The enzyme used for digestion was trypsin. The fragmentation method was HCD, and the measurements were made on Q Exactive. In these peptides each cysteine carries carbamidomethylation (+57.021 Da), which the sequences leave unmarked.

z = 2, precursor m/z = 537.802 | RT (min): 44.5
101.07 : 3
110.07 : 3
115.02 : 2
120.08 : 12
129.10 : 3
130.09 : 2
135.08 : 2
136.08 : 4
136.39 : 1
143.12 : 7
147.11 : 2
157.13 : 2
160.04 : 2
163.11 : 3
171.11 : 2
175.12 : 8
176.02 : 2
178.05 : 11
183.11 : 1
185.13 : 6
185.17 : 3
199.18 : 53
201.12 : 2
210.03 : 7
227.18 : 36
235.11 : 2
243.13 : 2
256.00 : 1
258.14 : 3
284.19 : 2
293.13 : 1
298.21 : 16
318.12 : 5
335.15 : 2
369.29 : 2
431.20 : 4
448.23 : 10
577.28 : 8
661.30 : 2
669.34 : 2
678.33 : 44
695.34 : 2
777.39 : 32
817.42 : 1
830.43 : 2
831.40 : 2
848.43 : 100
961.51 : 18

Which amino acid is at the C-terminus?
Arginine, symbol R.

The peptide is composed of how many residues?
Length: 9 residues.

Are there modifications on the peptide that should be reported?
The answer is no.

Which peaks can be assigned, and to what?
[(143.12, "int. AV-CO"), (157.13, "int. LA-CO"), (171.11, "int. AV"), (175.12, "y1"), (183.11, "int. VT-H2O"), (185.13, "int. LA"), (199.18, "a2"), (201.12, "int. VT"), (227.18, "b2"), (243.13, "int. EL"), (284.19, "int. LAV"), (298.21, "b3"), (318.12, "y2-NH3"), (335.15, "y2"), (431.20, "y3-NH3"), (448.23, "y3"), (577.28, "y4"), (661.30, "y5-NH3"), (678.33, "y5"), (777.39, "y6"), (830.43, "y7-H2O"), (831.40, "y7-NH3"), (848.43, "y7"), (961.51, "y8")]

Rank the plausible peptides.
ILAVTELCR [very strong]

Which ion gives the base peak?
The ion y7 accounts for m/z 848.43: the last 7 residues (AVTELCR), charge 1+.

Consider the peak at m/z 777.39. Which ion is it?
It is y6 at m/z 777.39: the last 6 residues (VTELCR), charge 1+.